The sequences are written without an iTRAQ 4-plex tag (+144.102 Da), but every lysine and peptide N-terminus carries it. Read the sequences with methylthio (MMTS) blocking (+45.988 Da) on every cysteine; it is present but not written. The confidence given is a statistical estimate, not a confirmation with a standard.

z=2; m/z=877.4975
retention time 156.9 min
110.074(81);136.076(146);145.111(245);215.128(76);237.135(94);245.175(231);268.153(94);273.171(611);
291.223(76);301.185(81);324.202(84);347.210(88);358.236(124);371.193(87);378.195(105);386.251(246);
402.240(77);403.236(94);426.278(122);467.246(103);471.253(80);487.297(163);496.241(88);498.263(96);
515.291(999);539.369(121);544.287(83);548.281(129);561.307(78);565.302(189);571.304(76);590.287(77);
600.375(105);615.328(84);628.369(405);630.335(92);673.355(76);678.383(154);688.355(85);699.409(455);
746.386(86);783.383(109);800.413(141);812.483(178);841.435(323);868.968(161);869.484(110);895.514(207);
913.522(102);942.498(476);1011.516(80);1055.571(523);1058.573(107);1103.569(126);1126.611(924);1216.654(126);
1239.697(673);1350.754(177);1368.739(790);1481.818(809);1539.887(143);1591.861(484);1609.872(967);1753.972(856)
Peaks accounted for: 402.240 y4+, 565.302 y5+, 678.383 y6+, 841.435 y7+, 942.498 y8+, 1055.571 y9+, 1126.611 y10+, 1239.697 y11+, 1368.739 y12+, 1481.818 y13+, 273.171 b1+, 386.251 b2+, 515.291 b3+, 628.369 b4+, 699.409 b5+, 812.483 b6+, 913.522 b7+, 548.281 y5-NH3+, 1350.754 y12-H2O+, 498.263 b3-NH3+, 895.514 b7-H2O+, 1058.573 b8-H2O+, 245.175 a1+, 487.297 a3+, 600.375 a4+, 868.968 p-NH3++, 1753.972 p+, 136.076 immonium Y
ID: QIEIALTYIYGIGR, 99%
Modifications: only the fixed ones | Formula: C79[13C]3H132N19[15N]O22 | Theoretical neutral mass: 1752.9896 Da | Backbone bonds with an ion: 10 of 13 | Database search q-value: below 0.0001 | Protein: Small ribosomal subunit protein uS13 (rpsM, B5EM96) | Protein's organism: Acidithiobacillus ferrooxidans | Observed mass: 1752.980 Da | Residues whose order the peaks leave open: G11-R14

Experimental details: The sample comes from Acidithiobacillus ferrooxidans ATCC 53993. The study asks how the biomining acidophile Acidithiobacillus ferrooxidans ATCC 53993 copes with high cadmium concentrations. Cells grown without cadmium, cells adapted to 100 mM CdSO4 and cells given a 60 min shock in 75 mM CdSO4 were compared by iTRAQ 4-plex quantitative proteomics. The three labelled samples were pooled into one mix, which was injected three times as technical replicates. Experimental condition: strain: ATCC 53993; material: cells; itraq mix: control (114), adapted to 100 mM CdSO4 (115), 60 min shock in 75 mM CdSO4 (116). Protein cleavage by trypsin. Instrument = TripleTOF 5600.